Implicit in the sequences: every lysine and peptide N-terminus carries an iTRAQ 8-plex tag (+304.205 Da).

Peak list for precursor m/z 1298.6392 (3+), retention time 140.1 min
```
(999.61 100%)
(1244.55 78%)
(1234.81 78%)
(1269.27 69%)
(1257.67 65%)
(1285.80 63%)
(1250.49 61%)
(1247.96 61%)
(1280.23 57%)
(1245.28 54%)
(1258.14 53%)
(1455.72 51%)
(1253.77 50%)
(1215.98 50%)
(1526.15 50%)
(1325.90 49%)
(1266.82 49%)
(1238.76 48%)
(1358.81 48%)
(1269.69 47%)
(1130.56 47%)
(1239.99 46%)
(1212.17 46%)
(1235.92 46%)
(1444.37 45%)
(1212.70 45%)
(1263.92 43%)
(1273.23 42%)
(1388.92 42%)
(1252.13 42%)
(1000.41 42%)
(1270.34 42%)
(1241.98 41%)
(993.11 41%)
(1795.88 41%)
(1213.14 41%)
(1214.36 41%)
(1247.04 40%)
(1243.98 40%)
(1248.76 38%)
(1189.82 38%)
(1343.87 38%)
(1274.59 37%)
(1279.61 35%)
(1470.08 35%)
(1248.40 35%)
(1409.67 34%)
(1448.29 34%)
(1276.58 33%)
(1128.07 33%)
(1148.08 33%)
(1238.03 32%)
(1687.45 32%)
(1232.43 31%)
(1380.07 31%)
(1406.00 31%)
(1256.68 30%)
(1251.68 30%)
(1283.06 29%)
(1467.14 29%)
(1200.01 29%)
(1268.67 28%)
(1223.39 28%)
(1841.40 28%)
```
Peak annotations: -
Shortlist: no reliable match

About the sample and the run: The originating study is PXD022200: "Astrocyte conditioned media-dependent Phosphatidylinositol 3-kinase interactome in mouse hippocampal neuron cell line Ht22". The biological source of the sample is Mus musculus. Conditions of this sample: strain: Ht22; material: cells; extract: PI3K p85 immunoprecipitate; mixed channels: astrocyte conditioned media x3, cell-free media x3, blocking-peptide negative control. Protein digestion was performed with trypsin. The mass spectrometer used was Orbitrap Fusion, with CID as the fragmentation method. MS2 resolution: low (0.5 m/z tolerance).